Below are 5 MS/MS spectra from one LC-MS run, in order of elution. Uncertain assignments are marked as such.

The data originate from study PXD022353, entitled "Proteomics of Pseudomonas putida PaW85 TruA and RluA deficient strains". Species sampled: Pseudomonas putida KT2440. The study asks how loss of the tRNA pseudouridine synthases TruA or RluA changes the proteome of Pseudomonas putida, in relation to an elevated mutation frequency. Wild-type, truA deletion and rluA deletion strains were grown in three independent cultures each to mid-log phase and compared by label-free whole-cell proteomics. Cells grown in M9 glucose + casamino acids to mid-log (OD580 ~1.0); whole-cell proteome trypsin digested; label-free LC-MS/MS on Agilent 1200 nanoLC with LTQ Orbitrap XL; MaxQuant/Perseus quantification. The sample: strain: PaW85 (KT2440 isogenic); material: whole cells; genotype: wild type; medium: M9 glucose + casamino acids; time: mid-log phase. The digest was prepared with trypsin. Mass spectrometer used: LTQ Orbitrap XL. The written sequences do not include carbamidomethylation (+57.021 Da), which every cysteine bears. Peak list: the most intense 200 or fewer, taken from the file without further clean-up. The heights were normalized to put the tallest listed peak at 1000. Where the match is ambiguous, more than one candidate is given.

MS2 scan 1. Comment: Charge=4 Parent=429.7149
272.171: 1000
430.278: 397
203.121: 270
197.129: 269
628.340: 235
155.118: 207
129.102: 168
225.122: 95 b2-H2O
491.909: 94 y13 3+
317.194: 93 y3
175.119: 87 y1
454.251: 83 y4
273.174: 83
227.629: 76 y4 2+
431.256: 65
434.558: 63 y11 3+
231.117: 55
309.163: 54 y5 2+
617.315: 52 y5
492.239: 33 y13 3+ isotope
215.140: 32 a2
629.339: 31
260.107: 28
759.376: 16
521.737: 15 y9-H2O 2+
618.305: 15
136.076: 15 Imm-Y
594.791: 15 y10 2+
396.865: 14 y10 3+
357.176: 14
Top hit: ELGDLKENAEYHAAR
Conf.: very strong

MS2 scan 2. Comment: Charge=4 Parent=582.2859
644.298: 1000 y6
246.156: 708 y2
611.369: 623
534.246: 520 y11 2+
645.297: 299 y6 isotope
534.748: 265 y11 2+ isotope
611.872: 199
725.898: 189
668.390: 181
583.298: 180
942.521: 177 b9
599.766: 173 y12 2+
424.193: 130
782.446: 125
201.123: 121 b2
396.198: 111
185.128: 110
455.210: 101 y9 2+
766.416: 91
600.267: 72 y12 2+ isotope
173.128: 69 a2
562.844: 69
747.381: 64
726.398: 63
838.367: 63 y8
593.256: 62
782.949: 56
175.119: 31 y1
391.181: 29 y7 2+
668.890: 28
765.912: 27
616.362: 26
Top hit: LSDIKLSANWMSAAGHPGEDAR
Conf.: weak
Not ruled out: ISDIKLSANWMSAAGHPGEDAR [weak]
The sequence fits with Ile and with Leu.

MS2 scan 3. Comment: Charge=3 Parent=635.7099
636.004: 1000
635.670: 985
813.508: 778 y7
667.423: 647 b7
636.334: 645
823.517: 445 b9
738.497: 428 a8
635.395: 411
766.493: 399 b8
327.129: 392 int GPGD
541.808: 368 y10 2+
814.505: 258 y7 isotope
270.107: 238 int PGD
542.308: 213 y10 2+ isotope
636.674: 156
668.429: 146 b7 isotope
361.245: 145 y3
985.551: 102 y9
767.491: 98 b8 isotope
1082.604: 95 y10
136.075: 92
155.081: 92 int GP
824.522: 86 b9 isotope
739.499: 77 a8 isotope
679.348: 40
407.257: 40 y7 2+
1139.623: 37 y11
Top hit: GRLLGLGVGPGDPELITLK
Conf.: strong

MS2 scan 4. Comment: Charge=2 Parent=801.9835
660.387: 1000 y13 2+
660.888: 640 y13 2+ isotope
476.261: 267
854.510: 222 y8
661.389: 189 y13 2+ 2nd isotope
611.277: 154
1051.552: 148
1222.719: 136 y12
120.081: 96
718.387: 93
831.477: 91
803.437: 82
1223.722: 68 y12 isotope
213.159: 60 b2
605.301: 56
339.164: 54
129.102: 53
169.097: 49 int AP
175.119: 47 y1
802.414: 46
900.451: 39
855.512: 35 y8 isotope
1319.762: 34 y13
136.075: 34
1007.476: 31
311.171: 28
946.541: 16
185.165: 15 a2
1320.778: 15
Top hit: VLAPPASLPALVEAVR
Conf.: strong

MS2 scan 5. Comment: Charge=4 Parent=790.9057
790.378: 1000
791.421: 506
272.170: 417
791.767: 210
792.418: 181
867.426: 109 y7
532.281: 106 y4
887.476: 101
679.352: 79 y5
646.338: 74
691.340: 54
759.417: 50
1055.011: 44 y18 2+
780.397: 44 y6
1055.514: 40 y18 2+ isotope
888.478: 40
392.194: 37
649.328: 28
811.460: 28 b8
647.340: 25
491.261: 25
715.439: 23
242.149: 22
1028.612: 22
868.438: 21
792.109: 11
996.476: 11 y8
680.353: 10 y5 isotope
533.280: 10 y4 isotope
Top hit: LVGQLATQLQDEADLKIEQAESTFTQQR
Conf.: strong